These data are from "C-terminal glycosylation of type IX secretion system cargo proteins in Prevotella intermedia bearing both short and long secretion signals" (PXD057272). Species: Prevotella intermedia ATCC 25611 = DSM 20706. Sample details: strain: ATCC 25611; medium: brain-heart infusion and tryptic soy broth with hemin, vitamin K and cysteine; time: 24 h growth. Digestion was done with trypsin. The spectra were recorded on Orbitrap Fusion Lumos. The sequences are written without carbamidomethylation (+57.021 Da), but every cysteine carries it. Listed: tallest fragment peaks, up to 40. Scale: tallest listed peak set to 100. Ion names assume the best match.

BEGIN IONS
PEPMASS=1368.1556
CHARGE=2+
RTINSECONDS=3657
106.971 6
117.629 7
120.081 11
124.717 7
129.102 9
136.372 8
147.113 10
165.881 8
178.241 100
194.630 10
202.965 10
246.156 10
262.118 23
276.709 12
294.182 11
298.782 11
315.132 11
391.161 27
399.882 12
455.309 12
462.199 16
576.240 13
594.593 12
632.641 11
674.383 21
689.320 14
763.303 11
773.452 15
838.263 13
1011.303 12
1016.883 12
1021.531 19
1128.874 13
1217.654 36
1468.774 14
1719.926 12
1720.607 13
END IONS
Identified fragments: 120.081 (immonium F); 129.102 (y(1)-H2O); 147.113 (y(1)); 262.118 (b(2)); 294.182 (y(2)); 315.132 (internal EAN); 391.161 (b(3)); 462.199 (b(4)); 576.240 (b(5)); 689.320 (b(6)); 1021.531 (y(10)); 1217.654 (y(12))
Best hit: NFEANIPMGFFSYPVSQAADIAAFK
Estimated confidence: 90%
Modifications: none | Precursor error: -4.9 ppm | Precursor neutral mass: 2734.297 Da | Order not fixed by the main ion series: N1-F2, P7-Y13, P14-V15, S16-A23